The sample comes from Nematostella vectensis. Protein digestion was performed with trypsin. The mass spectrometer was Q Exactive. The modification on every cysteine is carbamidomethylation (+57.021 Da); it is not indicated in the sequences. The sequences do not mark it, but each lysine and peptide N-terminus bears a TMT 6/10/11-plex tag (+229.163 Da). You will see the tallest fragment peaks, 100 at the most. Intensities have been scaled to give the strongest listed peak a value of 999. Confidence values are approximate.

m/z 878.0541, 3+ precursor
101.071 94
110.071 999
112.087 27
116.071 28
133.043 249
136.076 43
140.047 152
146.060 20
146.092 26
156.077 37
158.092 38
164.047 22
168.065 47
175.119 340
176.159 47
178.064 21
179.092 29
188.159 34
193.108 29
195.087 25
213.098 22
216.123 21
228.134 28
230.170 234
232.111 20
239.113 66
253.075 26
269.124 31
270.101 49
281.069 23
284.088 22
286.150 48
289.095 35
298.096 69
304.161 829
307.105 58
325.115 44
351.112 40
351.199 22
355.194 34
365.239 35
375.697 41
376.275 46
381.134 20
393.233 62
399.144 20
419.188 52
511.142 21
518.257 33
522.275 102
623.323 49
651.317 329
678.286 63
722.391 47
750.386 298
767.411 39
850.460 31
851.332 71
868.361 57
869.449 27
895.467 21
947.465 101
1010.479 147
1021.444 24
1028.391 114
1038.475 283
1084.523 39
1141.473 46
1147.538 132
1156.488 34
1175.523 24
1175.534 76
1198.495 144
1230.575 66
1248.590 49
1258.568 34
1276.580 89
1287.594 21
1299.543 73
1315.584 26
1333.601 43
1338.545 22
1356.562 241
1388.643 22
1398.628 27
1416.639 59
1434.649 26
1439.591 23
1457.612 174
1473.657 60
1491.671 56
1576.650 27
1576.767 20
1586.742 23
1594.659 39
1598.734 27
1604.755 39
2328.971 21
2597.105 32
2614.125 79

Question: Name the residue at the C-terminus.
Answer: Arginine, R.

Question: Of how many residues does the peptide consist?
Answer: Length: 19 residues.

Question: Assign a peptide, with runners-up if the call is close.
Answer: YEEVQCHTGTGLCW(+3.99)CVDER
Estimated confidence: good, 90%
Close rivals: none close

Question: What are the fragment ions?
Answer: 175.119 y(1); 304.161 y(2); 419.188 y(3); 518.257 y(4); 678.286 y(5); 868.361 y(6); 1028.391 y(7); 1141.473 y(8); 1198.495 y(9); 1299.543 y(10); 1356.562 y(11); 1457.612 y(12); 1594.659 y(13); 393.233 b(1); 522.275 b(2); 651.317 b(3); 750.386 b(4); 1038.475 b(6); 1175.534 b(7); 1276.580 b(8); 1333.601 b(9); 1434.649 b(10); 1491.671 b(11); 1604.755 b(12); 2328.971 b(17); 158.092 y(1)-NH3; 286.150 y(2)-H2O; 851.332 y(6)-NH3; 1338.545 y(11)-H2O; 1439.591 y(12)-H2O; 1576.650 y(13)-H2O; 1021.444 b(6)-NH3; 1258.568 b(8)-H2O; 1315.584 b(9)-H2O; 1416.639 b(10)-H2O; 1473.657 b(11)-H2O; 1586.742 b(12)-H2O; 1156.488 b(17)-NH3++; 365.239 a(1); 623.323 a(3); 722.391 a(4); 1010.479 a(6); 1147.538 a(7); 1248.590 a(8); 1576.767 a(12); 228.134 VQ internal; 239.113 HT internal; 270.101 CH-CO internal; 289.095 QC internal; 298.096 CH internal; 351.112 CW(+3.99) internal; 381.134 CHT-H2O internal; 399.144 CHT internal; 511.142 CW(+3.99)C internal; 101.071 Imm-Q; 110.071 Imm-H; 112.087 Imm-R-NH3; 133.043 Imm-C(cam); 136.076 Imm-Y; 230.170 whole tag